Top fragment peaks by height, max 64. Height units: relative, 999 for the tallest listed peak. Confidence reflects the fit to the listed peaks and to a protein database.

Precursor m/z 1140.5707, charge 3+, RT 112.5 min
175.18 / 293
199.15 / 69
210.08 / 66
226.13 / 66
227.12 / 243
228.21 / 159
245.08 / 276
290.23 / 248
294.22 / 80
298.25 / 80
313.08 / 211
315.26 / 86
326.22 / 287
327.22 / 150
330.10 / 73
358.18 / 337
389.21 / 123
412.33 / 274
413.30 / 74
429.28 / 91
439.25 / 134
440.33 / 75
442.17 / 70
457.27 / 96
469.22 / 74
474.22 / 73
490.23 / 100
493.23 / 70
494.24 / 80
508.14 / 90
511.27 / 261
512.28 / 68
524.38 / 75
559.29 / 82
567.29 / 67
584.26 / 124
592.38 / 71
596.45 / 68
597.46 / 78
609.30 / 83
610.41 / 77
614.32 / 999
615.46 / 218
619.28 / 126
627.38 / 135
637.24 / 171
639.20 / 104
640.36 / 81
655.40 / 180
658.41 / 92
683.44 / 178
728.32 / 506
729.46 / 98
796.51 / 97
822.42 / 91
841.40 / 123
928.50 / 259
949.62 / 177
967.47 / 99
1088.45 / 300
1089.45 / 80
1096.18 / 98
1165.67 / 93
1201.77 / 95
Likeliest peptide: GTSVYFPSQVVPM[Oxidation]LPEVLSNGLC[Carbamidomethyl]SLNPQVDR
Posterior probability: 90%
Modifications: oxidation on M13 and carbamidomethylation on C23 | Chemical formula: C150H239N39O48S2 | Precursor error: +0.0 ppm | Explained intensity: 45% | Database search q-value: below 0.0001 | Observed mass: 3418.690 Da | Order not shown by the fragments: G1-Y5, P7-Q9, P12-L14, P15-G21, P27-Q28
Marked peaks: 175.18 [y1]; 290.23 [y2]; 389.21 [y3]; 490.23 [b5-H2O]; 508.14 [b5]; 596.45 [y5-H2O]; 614.32 [y5]; 615.46 [y5 iso1]; 637.24 [b6-H2O]; 655.40 [b6]; 728.32 [y6]; 729.46 [y6 iso1]; 841.40 [y7]; 928.50 [y8]; 949.62 [y17++]; 967.47 [b9]; 1088.45 [y9]; 1089.45 [y9 iso1]; 1165.67 [b11]; 1201.77 [y10]

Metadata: Recorded for this sample: organism: Salmonella enterica serovar Typhimurium; material: cells; medium: M9CA medium with glucose. Digestion of the proteins employed trypsin. Spectra from Orbitrap Fusion Lumos. The fragment scans are low resolution (about ±0.5 m/z).